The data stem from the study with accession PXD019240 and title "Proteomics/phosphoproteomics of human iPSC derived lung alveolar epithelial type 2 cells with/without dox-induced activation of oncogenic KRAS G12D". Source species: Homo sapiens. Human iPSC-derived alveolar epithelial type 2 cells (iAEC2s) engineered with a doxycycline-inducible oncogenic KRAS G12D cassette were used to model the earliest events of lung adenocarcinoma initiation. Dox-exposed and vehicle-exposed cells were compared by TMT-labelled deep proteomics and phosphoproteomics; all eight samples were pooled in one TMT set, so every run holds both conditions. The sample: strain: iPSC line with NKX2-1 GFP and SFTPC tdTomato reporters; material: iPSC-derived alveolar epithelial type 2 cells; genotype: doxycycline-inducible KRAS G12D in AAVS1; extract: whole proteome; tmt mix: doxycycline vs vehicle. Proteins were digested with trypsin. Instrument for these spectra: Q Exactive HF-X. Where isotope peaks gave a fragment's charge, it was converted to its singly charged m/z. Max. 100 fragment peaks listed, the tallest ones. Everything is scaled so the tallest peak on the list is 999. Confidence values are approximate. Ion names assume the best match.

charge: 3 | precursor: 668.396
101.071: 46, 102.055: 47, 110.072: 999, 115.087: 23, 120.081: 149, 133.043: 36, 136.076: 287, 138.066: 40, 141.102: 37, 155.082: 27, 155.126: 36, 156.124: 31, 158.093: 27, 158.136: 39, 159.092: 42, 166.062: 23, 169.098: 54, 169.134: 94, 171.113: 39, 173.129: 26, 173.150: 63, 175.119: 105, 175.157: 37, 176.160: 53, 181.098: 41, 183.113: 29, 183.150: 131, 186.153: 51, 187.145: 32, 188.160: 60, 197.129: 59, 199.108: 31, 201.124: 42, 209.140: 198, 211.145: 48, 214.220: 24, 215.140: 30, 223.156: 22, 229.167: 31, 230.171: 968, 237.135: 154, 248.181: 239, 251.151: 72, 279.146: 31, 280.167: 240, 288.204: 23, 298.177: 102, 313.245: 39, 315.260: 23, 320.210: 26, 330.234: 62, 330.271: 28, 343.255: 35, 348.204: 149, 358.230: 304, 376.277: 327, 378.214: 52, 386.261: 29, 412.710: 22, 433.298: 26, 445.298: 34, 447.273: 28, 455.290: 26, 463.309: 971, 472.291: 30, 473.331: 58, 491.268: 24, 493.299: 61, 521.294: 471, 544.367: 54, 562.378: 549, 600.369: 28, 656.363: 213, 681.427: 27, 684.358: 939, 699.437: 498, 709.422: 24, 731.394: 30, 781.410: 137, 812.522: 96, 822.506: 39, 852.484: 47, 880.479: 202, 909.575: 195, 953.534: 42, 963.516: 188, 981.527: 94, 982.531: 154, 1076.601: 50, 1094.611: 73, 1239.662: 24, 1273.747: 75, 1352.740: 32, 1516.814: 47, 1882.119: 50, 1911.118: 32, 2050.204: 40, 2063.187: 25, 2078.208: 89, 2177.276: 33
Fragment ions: {"immonium Q": 101.071, "immonium H": 110.072, "immonium Y": 136.076, "internal-PV-28": 169.134, "internal-VT-28": 173.129, "internal-VT-18": 183.113, "internal-IP-28": 183.150, "internal-TI-28": 187.145, "internal-PV": 197.129, "internal-VT": 201.124, "internal-HV-28": 209.140, "internal-IP": 211.145, "internal-TI": 215.140, "y2-18^2": 223.156, "intact tag": 230.171, "internal-HV": 237.135, "internal-LH": 251.151, "internal-PVT-18": 280.167, "internal-PVT": 298.177, "a1": 330.234, "internal-PLH": 348.204, "b1": 358.230, "y1": 376.277, "y2-18": 445.298, "internal-PLHV": 447.273, "y6^2": 455.290, "y2": 463.309, "a2": 493.299, "b2": 521.294, "y3-18": 544.367, "y3": 562.378, "a3": 656.363, "y4-18": 681.427, "b3": 684.358, "y4": 699.437, "b4": 781.410, "y5": 812.522, "a5": 852.484, "b5": 880.479, "y6": 909.575, "a6": 953.534, "b6-18": 963.516, "b6": 981.527, "b7-18": 1076.601, "b7": 1094.611}
Likeliest peptide: [TMT6plex]-QYYPVTIPLHVSK[TMT6plex]
Match confidence: confident
Modified residues: a TMT 6/10/11-plex tag on the N-terminus and a TMT 6/10/11-plex tag on K13; Elemental formula: C90[13C]8H153N19[15N]2O23; Theoretical neutral mass: 2002.1657 Da; Bonds covered: 12 of 12; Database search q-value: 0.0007; From protein: Raftlin (RFTN1, Q14699); Position in protein: 294-306; Order not shown by the fragments: none